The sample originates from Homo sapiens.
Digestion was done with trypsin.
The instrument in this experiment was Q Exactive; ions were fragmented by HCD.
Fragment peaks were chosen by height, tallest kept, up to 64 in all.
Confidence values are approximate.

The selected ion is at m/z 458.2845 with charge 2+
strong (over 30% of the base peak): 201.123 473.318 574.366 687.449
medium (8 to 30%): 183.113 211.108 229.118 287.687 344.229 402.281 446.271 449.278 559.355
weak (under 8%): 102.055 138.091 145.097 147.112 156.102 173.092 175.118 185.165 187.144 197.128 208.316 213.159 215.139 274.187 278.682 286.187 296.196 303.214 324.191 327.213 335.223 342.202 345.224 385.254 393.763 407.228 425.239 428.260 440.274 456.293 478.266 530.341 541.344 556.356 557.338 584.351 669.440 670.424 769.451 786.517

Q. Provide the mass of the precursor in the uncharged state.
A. (m/z − 1.00728) × 2 = 914.554 Da.

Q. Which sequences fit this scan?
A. EVITAVRK
Match confidence: 99%

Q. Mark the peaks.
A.
574.366 → y(5)
687.449 → y(6)
201.123 → a(2)
473.318 → y(4)
229.118 → b(2)
344.229 → y(6)++
449.278 → prec-H2O++
402.281 → y(3)
211.108 → b(2)-H2O
287.687 → y(5)++
215.139 → internal IT
187.144 → internal IT-CO
303.214 → y(2)
425.239 → b(4)-H2O
324.191 → b(3)-H2O
557.338 → y(5)-NH3
428.260 → internal TAVR
670.424 → y(6)-NH3
102.055 → a(1)
556.356 → y(5)-H2O
185.165 → internal VI-CO
669.440 → y(6)-H2O
147.112 → y(1)
393.763 → y(7)++
786.517 → y(7)
456.293 → y(4)-NH3
769.451 → b(7)
286.187 → y(2)-NH3
385.254 → y(3)-NH3
327.213 → internal AVR
197.128 → internal IT-H2O
342.202 → b(3)
213.159 → internal VI
278.682 → y(5)-H2O++
145.097 → internal TA-CO
335.223 → y(6)-H2O++
173.092 → internal TA